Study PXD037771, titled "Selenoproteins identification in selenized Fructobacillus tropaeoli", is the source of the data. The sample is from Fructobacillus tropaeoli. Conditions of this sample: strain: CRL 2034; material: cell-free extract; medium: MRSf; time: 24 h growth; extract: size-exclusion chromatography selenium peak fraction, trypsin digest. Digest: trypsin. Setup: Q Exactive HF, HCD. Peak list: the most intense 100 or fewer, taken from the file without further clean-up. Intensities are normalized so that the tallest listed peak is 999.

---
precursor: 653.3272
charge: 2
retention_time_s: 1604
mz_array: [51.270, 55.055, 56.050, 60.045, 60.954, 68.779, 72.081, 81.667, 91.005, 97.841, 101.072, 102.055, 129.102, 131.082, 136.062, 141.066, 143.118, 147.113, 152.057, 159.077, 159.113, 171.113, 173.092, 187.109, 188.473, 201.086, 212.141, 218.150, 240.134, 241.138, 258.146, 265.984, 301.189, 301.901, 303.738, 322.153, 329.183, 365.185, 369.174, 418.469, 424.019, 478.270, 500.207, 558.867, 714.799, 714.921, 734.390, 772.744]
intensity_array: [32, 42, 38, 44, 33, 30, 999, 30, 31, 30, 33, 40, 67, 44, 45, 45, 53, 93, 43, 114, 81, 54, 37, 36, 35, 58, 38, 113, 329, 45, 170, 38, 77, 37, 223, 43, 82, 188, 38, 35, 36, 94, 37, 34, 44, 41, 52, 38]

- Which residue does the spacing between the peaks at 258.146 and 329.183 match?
  Measured gap 71.037 versus residue mass 71.037: a match to alanine (A).

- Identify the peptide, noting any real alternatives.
  ASVAENQQIM(ox)AK (confidence 99%)

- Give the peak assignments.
  147.113 y1 +K | 218.150 y2 +A | 365.185 y3 +M(ox) | 478.270 y4 +I | 734.390 y6 +QQ | 159.077 b2 +AS | 258.146 b3 +V | 329.183 b4 +A | 129.102 y1-H2O | 141.066 b2-H2O | 240.134 b3-H2O | 131.082 a2 | 301.189 a4 | 143.118 int(VA-CO) | 159.113 int(SV-CO) | 171.113 int(VA) | 173.092 int(AE-CO) | 187.109 int(SV) | 201.086 int(AE) | 500.207 int(ENQQ) | 60.045 imm. S | 72.081 imm. V | 101.072 imm. Q | 102.055 imm. E | 241.138 b3-H2O M+1

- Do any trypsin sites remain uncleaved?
  None present.

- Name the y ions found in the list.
  y1, y2, y3, y4 and y6.